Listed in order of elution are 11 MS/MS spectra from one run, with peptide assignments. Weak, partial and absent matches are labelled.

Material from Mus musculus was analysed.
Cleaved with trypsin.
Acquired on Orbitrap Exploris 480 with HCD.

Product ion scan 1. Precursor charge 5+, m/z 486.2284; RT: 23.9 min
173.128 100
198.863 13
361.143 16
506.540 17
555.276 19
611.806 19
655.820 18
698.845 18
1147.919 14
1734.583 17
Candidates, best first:
* SLGSSHSNSSSSSLTEKDQHHSK, 60%
Peaks accounted for: 555.276 = y9(2+), 611.806 = y10(2+) +L, 698.845 = y12(2+) +SS, 173.128 = a2

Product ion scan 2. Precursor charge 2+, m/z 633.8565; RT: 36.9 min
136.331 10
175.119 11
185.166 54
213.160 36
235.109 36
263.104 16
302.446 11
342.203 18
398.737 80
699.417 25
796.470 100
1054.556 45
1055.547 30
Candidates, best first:
* LVEEPPTTKPR, 99%
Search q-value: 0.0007; Organism: Mus musculus
Peaks accounted for: 175.119 = y1 +R, 699.417 = y6, 796.470 = y7 +P, 398.737 = y7(2+), 1054.556 = y9 +EE, 213.160 = b2 +LV, 342.203 = b3 +E, 185.166 = a2

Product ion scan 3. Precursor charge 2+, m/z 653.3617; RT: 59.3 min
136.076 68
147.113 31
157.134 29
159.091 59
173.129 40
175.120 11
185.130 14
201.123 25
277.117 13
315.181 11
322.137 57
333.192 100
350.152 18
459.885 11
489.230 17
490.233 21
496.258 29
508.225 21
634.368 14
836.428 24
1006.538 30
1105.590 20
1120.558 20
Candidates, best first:
* TVVGLSDAYKPR, 90%
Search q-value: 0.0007; Organism: Mus musculus
Peaks accounted for: 175.120 = y1 +R, 634.368 = y5, 836.428 = y7 +SD, 1006.538 = y9 +GL, 1105.590 = y10 +V, 201.123 = b2 +TV, 173.129 = a2, 136.076 = immonium Y

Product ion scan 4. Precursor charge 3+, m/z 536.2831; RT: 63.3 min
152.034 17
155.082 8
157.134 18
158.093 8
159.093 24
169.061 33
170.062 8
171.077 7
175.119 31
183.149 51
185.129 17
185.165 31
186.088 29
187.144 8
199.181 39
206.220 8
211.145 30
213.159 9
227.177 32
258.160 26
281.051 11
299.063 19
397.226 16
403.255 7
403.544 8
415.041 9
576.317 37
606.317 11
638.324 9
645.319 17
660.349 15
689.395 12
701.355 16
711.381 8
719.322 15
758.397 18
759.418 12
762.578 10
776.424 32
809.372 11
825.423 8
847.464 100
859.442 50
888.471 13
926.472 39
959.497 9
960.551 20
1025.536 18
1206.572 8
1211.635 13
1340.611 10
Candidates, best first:
* GQPIWVTANHQEVK, 90%
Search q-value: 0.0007; Organism: Mus musculus
Peaks accounted for: 825.423 = y7, 926.472 = y8 +T, 1025.536 = y9 +V, 606.317 = y10(2+) +W, 711.381 = y12(2+) +PI, 186.088 = b2 +GQ, 169.061 = b2-NH3, 158.093 = a2, 159.093 = immonium W

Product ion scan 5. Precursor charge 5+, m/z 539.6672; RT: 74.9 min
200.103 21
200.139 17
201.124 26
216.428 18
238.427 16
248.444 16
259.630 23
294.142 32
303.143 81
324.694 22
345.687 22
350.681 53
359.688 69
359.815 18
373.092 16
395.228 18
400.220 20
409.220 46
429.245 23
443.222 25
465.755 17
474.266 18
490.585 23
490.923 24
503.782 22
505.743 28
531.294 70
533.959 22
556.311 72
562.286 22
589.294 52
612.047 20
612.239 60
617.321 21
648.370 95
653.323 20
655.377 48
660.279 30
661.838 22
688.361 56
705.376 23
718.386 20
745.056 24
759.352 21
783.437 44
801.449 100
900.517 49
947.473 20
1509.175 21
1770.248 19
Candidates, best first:
* KENALVQMADGSQAQLAM[Oxidation]SHLNGHK, 90%
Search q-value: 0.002; Organism: Mus musculus
Peaks accounted for: 705.376 = y6, 505.743 = y9(2+) +AM[Oxidation]S, 562.286 = y10(2+) +L, 661.838 = y12(2+) +AQ, 443.222 = b4, 556.311 = b5 +L, 655.377 = b6 +V, 783.437 = b7 +Q, 688.361 = y6-NH3, 617.321 = y11-H2O(2+), 653.323 = y12-NH3(2+)

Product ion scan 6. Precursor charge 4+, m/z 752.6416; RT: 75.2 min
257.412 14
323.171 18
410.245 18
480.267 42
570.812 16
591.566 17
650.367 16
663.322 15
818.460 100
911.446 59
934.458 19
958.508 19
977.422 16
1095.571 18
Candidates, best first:
* KGEPAEAEVPSEIKDSSLPPQPAGIPAHR, 60%
Peaks accounted for: 480.267 = y4, 650.367 = y6 +GI, 818.460 = y8 +PA, 570.812 = y11(2+) +PPQ, 911.446 = b9, 934.458 = b18(2+), 1095.571 = b21(2+) +PPQ, 323.171 = int. PPQ

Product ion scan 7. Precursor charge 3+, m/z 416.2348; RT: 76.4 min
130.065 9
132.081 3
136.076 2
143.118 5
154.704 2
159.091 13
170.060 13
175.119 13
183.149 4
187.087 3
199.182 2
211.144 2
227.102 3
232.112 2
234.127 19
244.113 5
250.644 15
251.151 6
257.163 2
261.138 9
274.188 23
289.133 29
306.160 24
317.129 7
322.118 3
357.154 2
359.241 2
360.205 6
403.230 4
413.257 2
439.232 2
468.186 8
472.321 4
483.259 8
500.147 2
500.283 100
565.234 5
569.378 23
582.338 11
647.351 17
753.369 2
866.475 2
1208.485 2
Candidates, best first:
* DSHQPLPLLAR, 90%
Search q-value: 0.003; Organism: Mus musculus
Peaks accounted for: 175.119 = y1 +R, 359.241 = y3 +LA, 472.321 = y4 +L, 569.378 = y5 +P, 468.186 = b4, 565.234 = b5 +P, 322.118 = b3-H2O

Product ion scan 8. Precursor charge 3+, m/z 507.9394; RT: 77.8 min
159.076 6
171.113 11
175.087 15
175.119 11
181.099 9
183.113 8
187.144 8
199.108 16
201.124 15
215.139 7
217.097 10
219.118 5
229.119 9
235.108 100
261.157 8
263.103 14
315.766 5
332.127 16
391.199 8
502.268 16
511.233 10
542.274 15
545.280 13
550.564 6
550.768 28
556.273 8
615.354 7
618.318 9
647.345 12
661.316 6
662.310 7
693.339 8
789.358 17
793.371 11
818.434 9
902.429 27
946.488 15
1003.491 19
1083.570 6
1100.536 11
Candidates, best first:
* LDPLHQSLNLSER, 99%
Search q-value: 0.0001; Organism: Mus musculus
Peaks accounted for: 175.119 = y1 +R, 391.199 = y3 +SE, 618.318 = y5 +NL, 818.434 = y7 +SL, 946.488 = y8 +Q, 1083.570 = y9 +H, 542.274 = y9(2+), 647.345 = y11(2+) +PL, 229.119 = b2 +LD, 201.124 = a2, 502.268 = parent-NH3(3+)

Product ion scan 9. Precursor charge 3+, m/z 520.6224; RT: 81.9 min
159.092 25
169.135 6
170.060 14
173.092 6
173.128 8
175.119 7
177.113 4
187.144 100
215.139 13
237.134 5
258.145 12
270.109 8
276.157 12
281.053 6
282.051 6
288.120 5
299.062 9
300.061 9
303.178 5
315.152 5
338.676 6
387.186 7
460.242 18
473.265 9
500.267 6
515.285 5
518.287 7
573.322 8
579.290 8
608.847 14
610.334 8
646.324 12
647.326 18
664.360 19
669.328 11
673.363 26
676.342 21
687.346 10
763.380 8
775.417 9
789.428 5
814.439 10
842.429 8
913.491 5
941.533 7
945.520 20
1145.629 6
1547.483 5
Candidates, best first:
* TLEASLGLKEIEEK, 99%
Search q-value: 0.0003; Organism: Mus musculus
Peaks accounted for: 276.157 = y2 +EK, 518.287 = y4 +IE, 647.326 = y5 +E, 775.417 = y6 +K, 945.520 = y8 +GL, 473.265 = y8(2+), 1145.629 = y10 +SL, 573.322 = y10(2+), 608.847 = y11(2+) +A, 673.363 = y12(2+) +E, 215.139 = b2 +TL, 258.145 = y2-H2O, 387.186 = y3-H2O, 500.267 = y4-H2O, 664.360 = y12-H2O(2+), 187.144 = a2, 270.109 = int. EAS-H2O, 288.120 = int. EAS

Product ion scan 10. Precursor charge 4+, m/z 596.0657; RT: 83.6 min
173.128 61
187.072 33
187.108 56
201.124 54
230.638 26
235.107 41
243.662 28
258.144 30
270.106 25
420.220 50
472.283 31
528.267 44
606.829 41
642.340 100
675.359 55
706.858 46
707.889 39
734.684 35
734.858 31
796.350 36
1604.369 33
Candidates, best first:
* VSVATPDVSLEASEGAVKLPHM[Oxidation]K, 60%
Peaks accounted for: 528.267 = y4, 606.829 = y11(2+), 642.340 = y12(2+) +A, 706.858 = y13(2+) +E, 187.108 = b2 +VS, 258.144 = int. SVA

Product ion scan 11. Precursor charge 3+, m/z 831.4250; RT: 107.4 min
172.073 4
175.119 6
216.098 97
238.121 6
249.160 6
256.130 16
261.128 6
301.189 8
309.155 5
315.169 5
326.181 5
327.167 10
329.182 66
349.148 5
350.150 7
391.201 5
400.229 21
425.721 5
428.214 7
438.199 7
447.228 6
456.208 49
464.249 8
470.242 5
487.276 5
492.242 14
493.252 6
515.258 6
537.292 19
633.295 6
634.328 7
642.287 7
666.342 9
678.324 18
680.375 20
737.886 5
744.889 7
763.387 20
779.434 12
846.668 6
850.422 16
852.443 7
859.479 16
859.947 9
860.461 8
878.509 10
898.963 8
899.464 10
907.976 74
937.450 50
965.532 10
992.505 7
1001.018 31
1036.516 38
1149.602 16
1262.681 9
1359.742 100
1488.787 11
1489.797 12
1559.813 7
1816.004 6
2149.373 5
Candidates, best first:
* TNLYWPGTAEPLLVSSPEHPQR, 99%
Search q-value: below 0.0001; Organism: Mus musculus
Peaks accounted for: 175.119 = y1 +R, 400.229 = y3 +PQ, 537.292 = y4 +H, 666.342 = y5 +E, 763.387 = y6 +P, 850.422 = y7 +S, 937.450 = y8 +S, 1036.516 = y9 +V, 1149.602 = y10 +L, 1262.681 = y11 +L, 1359.742 = y12 +P, 680.375 = y12(2+), 1488.787 = y13 +E, 744.889 = y13(2+), 1559.813 = y14 +A, 907.976 = y17(2+) +PGT, 1001.018 = y18(2+) +W, 216.098 = b2 +TN, 329.182 = b3 +L, 492.242 = b4 +Y, 678.324 = b5 +W, 898.963 = y17-H2O(2+), 899.464 = y17-NH3(2+), 992.505 = y18-NH3(2+), 301.189 = a3, 464.249 = a4, 238.121 = int. PGT-H2O, 256.130 = int. PGT, 327.167 = int. PGTA, 350.150 = int. YW, 391.201 = int. NLY, 456.208 = int. PGTAE, 1489.797 = y13 13C